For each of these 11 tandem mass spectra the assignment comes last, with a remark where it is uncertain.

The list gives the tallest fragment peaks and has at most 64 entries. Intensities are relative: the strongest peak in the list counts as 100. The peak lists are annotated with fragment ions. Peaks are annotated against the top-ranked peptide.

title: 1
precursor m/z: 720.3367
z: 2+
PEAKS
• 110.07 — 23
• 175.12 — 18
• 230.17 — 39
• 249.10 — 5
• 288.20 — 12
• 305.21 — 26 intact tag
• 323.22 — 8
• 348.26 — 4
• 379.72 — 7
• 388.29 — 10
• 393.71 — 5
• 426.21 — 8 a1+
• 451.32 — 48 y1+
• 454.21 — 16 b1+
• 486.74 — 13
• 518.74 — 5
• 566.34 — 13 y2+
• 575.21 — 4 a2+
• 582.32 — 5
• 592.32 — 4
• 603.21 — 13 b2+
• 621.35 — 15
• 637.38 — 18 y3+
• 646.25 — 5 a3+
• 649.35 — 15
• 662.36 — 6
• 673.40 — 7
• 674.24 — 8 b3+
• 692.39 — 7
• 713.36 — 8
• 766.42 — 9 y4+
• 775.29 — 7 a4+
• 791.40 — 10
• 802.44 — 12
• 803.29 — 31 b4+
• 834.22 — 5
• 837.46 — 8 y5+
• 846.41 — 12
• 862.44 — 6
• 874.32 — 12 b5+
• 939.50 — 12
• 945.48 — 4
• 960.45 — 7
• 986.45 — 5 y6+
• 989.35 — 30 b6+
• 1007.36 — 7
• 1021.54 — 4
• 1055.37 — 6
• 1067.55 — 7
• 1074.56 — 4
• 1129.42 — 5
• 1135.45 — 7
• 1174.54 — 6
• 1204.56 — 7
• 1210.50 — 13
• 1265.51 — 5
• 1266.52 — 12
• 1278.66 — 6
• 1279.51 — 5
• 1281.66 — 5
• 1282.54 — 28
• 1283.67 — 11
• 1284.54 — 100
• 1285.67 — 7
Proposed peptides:
* [+304.2071]-C[+45.9877]C[+45.9877]AEADK[+304.2071] - 0.90
Observed mass: 1438.659 Da

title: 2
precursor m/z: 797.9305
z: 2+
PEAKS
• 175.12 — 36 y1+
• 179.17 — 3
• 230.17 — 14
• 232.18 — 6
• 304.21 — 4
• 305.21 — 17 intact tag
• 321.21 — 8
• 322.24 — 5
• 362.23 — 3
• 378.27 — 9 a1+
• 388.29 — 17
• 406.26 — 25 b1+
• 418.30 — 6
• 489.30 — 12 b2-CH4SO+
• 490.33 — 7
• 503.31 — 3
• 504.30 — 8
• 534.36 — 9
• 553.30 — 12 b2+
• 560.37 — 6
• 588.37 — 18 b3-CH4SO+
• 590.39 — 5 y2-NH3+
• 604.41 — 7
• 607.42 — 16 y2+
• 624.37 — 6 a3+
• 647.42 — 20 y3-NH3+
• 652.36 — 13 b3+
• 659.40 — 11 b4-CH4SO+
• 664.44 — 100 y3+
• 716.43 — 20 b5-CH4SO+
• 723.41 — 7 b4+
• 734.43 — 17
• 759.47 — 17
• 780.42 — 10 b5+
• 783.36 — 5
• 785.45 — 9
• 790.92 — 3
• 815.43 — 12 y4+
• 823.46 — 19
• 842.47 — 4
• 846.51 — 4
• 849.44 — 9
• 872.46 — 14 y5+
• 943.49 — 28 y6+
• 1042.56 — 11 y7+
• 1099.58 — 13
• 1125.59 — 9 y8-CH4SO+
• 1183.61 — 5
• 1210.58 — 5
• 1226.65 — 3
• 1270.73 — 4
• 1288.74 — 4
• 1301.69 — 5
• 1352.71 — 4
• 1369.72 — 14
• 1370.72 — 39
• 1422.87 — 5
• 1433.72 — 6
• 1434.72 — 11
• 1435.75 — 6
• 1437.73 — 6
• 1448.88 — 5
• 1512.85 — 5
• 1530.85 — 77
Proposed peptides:
* [+304.2071]-TM[+15.9949]VAGC[+47.9847]GK[+304.2071]R - 0.40
Observed mass: 1593.846 Da

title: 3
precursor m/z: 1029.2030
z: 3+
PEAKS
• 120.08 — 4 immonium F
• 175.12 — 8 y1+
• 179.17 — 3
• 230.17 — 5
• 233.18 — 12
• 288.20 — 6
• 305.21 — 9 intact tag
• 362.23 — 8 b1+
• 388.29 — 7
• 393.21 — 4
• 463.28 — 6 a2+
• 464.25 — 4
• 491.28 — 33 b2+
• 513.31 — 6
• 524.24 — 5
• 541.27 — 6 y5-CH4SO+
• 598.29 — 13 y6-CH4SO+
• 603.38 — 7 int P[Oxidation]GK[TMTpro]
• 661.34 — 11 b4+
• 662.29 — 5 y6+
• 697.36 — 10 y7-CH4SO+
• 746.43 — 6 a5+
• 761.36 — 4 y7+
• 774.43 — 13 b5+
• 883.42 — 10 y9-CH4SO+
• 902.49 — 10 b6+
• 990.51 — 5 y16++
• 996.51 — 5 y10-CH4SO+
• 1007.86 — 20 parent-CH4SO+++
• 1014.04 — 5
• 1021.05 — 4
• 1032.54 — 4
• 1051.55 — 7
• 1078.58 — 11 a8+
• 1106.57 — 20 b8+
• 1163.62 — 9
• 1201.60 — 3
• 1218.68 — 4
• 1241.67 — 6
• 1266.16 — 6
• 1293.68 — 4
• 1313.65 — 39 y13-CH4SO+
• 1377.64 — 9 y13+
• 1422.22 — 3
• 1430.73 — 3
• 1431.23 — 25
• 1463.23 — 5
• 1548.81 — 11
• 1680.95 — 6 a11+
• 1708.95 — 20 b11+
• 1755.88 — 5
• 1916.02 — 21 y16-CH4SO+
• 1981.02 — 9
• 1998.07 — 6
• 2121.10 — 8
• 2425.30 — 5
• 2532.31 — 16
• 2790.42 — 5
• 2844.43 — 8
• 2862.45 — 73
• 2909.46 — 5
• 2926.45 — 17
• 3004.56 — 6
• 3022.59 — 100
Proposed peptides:
* [TMTpro]-GEP[Oxidation]GLQGFP[Oxidation]GK[TMTpro]P[Oxidation]GFLGEVGP[Oxidation]P[Oxidation]GM[Oxidation]R - 0.40
Observed mass: 3084.587 Da

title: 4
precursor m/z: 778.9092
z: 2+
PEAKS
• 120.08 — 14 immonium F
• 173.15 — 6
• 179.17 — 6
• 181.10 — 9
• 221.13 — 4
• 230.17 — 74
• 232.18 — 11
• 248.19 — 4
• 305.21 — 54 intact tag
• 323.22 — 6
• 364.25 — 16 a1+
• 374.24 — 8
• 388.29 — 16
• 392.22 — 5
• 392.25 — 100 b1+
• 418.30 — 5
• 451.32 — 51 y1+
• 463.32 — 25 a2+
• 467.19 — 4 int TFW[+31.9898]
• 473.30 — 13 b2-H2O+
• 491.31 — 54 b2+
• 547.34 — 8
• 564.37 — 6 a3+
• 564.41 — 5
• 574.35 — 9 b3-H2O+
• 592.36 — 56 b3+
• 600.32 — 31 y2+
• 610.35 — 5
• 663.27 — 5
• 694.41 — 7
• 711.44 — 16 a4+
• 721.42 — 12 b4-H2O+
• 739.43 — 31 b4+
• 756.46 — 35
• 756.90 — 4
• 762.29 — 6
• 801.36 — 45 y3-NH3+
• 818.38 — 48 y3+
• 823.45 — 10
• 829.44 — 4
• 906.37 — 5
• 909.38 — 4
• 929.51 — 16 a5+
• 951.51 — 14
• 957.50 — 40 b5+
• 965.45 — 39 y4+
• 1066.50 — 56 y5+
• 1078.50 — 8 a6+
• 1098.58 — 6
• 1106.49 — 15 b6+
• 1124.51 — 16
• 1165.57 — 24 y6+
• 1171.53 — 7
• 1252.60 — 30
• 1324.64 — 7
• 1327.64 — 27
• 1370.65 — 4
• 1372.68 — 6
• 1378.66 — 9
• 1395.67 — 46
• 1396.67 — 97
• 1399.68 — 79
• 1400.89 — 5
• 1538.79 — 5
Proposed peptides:
* [+304.2071]-SVTFW[+31.9898]C[+45.9877]K[+304.2071] - 0.40
Observed mass: 1555.804 Da

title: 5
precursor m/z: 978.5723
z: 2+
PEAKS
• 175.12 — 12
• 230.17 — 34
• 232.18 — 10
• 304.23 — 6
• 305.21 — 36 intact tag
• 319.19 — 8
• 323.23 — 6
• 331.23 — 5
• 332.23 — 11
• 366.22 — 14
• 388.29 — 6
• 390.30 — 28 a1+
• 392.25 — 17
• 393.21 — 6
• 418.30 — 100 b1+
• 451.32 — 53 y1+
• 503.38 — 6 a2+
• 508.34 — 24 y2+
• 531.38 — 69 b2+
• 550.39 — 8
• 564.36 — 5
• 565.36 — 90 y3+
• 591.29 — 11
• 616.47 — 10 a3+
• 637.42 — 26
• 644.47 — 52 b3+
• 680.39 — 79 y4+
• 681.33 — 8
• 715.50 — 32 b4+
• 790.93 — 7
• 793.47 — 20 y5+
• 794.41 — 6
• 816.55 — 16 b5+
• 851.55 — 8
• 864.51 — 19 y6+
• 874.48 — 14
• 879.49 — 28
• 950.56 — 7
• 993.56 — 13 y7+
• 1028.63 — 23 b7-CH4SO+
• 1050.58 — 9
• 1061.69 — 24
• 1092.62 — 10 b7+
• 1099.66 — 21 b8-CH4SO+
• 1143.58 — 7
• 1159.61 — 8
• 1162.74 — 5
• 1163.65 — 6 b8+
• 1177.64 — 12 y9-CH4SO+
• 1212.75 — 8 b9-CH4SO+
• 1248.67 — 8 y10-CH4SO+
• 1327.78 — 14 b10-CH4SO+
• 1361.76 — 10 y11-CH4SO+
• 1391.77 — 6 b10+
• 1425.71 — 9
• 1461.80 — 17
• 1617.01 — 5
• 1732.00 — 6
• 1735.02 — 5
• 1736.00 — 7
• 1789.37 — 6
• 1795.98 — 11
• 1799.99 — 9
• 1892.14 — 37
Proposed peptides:
* [TMTpro]-LLLATM[Oxidation]EALN[Deamidated]GGK[TMTpro] - 0.99
Elemental formula: C74[13C]14H152N16[15N]4O26S
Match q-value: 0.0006
Observed mass: 1955.130 Da

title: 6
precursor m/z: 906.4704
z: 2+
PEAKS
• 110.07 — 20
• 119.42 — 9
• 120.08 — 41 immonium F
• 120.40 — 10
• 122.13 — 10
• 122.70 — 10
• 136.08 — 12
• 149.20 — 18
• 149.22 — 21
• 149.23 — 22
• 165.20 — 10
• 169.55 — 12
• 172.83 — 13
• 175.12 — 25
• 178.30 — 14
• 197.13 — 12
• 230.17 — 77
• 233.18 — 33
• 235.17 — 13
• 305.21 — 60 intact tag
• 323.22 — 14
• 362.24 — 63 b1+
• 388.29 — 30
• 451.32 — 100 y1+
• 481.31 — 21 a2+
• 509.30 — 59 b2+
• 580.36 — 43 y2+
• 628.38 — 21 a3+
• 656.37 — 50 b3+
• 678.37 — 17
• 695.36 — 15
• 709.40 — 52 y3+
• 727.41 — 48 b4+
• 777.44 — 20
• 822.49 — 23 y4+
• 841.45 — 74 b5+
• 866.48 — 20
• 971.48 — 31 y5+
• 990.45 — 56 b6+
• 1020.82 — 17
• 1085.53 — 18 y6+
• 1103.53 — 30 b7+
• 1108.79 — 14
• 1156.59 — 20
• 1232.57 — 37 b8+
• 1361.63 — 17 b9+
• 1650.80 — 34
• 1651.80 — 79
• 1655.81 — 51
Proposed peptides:
* [+304.2071]-GFFANC[+45.9877]IEEK[+304.2071] - 0.90
Observed mass: 1810.926 Da

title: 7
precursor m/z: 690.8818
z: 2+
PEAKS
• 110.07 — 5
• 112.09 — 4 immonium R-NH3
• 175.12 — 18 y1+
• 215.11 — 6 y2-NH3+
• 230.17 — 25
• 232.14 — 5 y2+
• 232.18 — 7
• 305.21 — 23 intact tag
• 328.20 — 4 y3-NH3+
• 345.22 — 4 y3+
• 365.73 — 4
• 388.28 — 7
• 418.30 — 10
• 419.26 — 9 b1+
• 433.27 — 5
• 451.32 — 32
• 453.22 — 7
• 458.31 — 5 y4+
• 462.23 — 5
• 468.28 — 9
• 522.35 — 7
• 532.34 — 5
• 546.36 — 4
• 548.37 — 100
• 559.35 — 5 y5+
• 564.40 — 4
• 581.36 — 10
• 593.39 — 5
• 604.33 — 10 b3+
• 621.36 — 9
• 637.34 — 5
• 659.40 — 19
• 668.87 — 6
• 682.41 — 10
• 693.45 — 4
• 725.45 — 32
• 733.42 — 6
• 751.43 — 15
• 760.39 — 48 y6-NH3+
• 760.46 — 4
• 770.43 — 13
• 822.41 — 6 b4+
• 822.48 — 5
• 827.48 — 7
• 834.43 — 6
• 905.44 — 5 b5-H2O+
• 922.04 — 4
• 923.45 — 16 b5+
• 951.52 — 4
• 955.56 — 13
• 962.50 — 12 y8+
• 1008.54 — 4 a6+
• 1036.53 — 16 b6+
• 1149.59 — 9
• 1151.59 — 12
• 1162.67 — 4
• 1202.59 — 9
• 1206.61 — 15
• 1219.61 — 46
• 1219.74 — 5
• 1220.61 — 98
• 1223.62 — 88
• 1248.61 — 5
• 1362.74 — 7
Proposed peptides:
* [TMTpro]-NGQW[Dioxidation]TLIGR - 0.90
Elemental formula: C54[13C]7H98N16[15N]2O18
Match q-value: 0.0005
Observed mass: 1379.749 Da

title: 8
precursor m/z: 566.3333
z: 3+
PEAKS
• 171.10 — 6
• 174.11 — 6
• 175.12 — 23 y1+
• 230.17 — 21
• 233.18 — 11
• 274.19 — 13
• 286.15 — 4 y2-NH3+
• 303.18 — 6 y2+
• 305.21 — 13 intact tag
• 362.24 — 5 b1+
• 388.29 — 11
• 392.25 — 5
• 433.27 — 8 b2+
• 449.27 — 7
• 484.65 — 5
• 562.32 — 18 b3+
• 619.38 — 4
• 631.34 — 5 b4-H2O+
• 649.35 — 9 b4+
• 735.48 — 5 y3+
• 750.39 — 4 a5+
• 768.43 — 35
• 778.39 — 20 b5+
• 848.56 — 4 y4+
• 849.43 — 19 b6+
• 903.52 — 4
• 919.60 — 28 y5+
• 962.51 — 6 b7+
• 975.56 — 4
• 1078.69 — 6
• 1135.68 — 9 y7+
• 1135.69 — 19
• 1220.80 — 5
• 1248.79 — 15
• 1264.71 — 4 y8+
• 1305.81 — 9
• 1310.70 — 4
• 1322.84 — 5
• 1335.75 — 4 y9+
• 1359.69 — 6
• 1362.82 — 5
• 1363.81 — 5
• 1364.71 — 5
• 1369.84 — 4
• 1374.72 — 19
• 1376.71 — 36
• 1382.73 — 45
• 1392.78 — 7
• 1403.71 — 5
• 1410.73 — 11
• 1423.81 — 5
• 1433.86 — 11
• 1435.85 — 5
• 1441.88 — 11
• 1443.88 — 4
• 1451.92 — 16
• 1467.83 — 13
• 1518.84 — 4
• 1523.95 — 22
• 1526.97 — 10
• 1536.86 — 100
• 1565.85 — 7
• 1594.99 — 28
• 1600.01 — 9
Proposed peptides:
* [TMTpro]-GAESEALK[TMTpro]QR - 0.99
Elemental formula: C60[13C]14H127N17[15N]4O23
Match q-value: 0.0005
Observed mass: 1695.978 Da

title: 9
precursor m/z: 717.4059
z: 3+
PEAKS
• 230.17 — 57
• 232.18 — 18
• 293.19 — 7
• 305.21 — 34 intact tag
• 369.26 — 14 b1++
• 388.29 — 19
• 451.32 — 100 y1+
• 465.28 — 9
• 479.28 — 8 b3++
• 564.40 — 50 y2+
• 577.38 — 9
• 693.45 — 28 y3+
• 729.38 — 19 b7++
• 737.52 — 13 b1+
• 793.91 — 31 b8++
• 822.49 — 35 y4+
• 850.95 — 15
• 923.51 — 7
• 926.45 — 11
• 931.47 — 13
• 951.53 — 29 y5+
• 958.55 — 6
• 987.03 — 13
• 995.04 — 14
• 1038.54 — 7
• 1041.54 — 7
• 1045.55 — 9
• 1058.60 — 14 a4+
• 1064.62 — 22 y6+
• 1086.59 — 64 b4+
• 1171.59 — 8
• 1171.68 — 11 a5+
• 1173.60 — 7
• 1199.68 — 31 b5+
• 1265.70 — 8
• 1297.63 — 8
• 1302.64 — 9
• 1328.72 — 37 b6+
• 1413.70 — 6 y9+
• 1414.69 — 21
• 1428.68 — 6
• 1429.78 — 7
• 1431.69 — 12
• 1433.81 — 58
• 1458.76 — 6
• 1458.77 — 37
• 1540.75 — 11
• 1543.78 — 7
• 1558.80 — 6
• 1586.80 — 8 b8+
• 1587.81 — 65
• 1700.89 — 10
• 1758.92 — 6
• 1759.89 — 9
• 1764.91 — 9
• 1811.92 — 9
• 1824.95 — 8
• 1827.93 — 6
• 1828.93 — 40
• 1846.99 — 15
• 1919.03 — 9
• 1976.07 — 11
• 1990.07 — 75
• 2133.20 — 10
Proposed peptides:
* [+304.2071]-K[+304.2071]C[+45.9877]AELEEELK[+304.2071] - 0.90
Observed mass: 2149.196 Da

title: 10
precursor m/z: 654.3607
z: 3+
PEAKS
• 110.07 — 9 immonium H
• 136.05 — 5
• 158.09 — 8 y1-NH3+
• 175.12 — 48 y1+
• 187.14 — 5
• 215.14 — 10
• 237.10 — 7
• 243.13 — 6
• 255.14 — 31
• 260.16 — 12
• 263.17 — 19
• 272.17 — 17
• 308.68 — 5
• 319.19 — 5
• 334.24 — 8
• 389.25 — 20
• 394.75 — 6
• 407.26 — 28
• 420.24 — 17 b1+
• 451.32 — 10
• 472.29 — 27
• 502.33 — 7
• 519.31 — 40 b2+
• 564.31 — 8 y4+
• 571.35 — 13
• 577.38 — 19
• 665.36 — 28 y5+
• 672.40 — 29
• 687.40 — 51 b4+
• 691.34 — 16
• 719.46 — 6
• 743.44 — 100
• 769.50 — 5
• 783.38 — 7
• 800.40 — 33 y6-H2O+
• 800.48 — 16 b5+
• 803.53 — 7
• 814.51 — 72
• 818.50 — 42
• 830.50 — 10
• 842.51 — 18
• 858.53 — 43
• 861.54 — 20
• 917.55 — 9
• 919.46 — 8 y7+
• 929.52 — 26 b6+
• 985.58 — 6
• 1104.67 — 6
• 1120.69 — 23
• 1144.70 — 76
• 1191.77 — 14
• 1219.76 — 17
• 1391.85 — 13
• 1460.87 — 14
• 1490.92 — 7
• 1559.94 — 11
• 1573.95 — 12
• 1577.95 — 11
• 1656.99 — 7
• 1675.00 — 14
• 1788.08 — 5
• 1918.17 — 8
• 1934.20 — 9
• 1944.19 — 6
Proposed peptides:
* [TMTpro]-DVPALEITH[Oxidation]TFLER - 0.75
Observed mass: 1960.060 Da

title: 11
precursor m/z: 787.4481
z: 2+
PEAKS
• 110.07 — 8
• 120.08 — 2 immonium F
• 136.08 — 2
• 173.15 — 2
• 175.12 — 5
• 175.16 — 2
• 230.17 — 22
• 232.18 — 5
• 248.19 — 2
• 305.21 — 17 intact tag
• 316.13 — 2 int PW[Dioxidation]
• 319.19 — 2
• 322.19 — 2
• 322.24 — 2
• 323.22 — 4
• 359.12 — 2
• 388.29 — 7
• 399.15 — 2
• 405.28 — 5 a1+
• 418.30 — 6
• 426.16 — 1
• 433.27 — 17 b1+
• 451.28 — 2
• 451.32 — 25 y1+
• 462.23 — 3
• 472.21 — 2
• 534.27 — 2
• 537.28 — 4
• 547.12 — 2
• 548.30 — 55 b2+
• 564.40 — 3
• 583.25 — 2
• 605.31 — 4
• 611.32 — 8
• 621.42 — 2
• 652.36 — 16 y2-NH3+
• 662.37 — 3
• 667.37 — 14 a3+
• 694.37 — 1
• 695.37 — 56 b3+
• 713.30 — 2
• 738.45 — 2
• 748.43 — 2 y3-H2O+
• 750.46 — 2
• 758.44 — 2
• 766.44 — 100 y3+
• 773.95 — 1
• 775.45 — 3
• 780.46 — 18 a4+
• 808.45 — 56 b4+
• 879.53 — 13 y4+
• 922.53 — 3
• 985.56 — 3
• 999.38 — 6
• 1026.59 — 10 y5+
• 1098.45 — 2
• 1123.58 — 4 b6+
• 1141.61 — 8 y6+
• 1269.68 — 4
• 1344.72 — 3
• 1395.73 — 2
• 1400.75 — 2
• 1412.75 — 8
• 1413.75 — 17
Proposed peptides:
* [TMTpro]-QDFLPW[Dioxidation]K[TMTpro] - 0.90
Elemental formula: C62[13C]14H114N12[15N]4O19
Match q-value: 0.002
Observed mass: 1572.882 Da

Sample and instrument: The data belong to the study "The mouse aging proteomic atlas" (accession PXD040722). Sample origin: Mus musculus. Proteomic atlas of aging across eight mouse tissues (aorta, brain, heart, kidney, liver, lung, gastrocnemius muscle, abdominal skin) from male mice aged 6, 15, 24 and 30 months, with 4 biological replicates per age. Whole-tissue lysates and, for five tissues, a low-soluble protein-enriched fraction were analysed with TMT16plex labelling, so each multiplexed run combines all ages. Enzyme: trypsin. The mass spectrometer was Orbitrap Fusion Lumos.